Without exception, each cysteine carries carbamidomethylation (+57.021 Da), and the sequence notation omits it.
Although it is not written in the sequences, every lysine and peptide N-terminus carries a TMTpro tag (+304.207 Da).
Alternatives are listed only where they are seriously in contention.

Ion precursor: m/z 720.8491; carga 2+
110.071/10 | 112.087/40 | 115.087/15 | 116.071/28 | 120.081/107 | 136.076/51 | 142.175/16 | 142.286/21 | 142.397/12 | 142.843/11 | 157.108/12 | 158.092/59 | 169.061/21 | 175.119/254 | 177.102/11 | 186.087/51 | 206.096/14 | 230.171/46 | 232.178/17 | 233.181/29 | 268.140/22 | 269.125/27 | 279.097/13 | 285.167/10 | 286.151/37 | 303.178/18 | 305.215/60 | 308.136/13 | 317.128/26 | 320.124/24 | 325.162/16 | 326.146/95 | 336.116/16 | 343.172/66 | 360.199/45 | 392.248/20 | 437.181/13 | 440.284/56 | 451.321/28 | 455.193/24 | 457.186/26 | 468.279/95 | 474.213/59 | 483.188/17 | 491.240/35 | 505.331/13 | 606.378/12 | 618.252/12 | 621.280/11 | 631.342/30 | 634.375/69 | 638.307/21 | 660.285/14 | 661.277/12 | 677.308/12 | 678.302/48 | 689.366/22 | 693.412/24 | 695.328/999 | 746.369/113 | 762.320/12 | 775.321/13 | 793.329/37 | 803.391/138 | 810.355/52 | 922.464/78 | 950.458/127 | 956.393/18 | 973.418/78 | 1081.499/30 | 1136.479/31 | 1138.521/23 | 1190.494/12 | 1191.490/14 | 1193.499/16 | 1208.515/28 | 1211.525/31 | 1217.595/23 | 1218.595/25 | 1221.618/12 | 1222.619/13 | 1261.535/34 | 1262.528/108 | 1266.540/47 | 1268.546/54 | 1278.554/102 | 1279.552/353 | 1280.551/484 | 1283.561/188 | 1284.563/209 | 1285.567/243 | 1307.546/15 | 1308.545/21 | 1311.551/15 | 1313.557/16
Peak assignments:
112.087  R-NH3 immonium
120.081  F immonium
136.076  Y immonium
157.108  y1-H2O
158.092  y1-NH3
175.119  y1
186.087  int(GQ)
279.097  int(YD)
285.167  y2-H2O
286.151  y2-NH3
303.178  y2
305.215  intact tag
317.128  int(MGQ)
320.124  int(DGF)
343.172  y3-NH3
360.199  y3
440.284  a1
468.279  b1
474.213  y4-NH3
483.188  int(YDGF)
491.240  y4
621.280  y5-NH3
631.342  b2
638.307  y5
678.302  y6-NH3
695.328  y6
746.369  b3
793.329  y7-NH3
803.391  b4
810.355  y7
922.464  a5
950.458  b5
956.393  y8-NH3
973.418  y8
1081.499  b6
1138.521  b7
Peptide: YYDGFMGQR (99%)
Molecular formula: C59[13C]7H94N14[15N]2O18S
Share of listed intensity explained: 51%
Bonds covered: 8 of 8
Organism: Homo sapiens
Neutral mass: 1439.684 Da

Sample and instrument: Material from Homo sapiens was analysed. Proteins were proteolysed with trypsin. MS/MS fragmentation: HCD.